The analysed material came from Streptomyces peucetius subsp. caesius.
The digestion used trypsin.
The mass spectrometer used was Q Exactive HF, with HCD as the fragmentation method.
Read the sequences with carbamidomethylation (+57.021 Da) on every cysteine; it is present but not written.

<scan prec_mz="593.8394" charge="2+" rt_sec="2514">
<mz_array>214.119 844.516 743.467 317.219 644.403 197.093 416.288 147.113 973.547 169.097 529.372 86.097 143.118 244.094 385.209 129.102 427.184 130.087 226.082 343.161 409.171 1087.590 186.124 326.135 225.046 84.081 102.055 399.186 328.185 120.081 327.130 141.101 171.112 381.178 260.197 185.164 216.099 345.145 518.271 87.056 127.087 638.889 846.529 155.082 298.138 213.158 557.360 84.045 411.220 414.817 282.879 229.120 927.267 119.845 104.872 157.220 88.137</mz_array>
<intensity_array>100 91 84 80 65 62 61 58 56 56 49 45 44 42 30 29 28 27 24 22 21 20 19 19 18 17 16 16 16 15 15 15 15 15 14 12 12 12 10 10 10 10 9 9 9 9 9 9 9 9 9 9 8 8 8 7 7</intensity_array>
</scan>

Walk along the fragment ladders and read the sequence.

With m/z 593.8394 and charge 2+, the precursor has a neutral mass of 1185.664 Da.

y ions in order from the C-terminus, measured from water plus a proton (19.018):
y1 147.113: +128.095 = K
y2 260.197: +113.084 = L/I
y3 317.219: +57.022 = G
y4 416.288: +99.069 = V
y5 529.372: +113.084 = L/I
y6 644.403: +115.031 = D
y7 743.467: +99.064 = V
y8 844.516: +101.049 = T
Step from the final y ion to the whole peptide (MH+): 342.16 = a stretch that the mass alone does not identify

Take a proton (1.007) as the start and read the b series from the N-terminus:
b2 214.119: +213.112 = maybe G + R, or N + V; order not shown
b3 343.161: +129.042 = E

So far the sequence reads <213.112>ETVDLVGLK, with masses in place of the unread parts. Any L could be I.

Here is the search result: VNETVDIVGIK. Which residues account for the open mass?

213.112 = VN (calculated 213.111)
The peptide's calculated mass is 1185.661 Da.

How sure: 0.99
What each peak is: 147.113 = y1, 260.197 = y2, 317.219 = y3, 416.288 = y4, 529.372 = y5, 644.403 = y6, 743.467 = y7, 844.516 = y8, 214.119 = b2, 343.161 = b3, 129.102 = y1-H2O, 130.087 = y1-NH3, 197.093 = b2-NH3, 326.135 = b3-NH3, 427.184 = b4-NH3, 186.124 = a2, 143.118 = int. GI-CO, 171.112 = int. GI, 185.164 = int. IV-CO, 213.158 = int. IV, 216.099 = int. NE-CO, 226.082 = int. NE-H2O, 229.120 = int. DI, 244.094 = int. NE, 328.185 = int. VDI, 385.209 = int. DIVG, 84.045 = E-H2O immonium, 84.081 = K-NH3 immonium, 86.097 = L/I immonium, 87.056 = N immonium, 102.055 = E immonium